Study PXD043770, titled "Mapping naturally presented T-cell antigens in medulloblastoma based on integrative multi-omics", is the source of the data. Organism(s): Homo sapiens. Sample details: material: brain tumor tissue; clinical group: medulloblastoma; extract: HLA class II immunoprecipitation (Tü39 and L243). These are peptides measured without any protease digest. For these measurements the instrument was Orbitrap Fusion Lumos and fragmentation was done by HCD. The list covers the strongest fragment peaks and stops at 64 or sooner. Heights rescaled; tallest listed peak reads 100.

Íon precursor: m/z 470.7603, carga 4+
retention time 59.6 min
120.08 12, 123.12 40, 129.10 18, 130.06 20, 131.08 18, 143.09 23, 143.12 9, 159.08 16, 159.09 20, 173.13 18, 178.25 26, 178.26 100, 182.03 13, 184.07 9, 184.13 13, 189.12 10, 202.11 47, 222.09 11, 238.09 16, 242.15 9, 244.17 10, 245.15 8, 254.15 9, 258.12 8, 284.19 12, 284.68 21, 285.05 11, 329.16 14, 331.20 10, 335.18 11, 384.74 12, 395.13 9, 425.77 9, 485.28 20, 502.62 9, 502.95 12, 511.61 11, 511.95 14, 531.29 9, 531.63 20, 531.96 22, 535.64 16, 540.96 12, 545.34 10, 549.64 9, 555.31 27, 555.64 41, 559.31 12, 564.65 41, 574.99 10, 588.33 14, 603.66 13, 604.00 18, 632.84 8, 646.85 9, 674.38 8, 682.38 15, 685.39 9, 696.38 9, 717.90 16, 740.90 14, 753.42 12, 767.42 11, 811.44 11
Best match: ASLQKFGERAFKAWAVA - probable
PTMs: none | Molecular formula: C88H134N24O22 | Mass error: +0.9 ppm | Bonds covered: 7 of 16 | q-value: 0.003 | Neutral mass: 1879.012 Da
Marked peaks: imm(F) (120.08), a2+ (131.08), b2+ (159.08), imm(W) (159.09), y2+ (189.12), y3-H2O+ (242.15), a3+ (244.17), b3-H2O+ (254.15), b14+++ (540.96), y16+++ (603.66), y16+++ isotope (604.00), b12++ (682.38), b13++ (717.90), y13++ (740.90)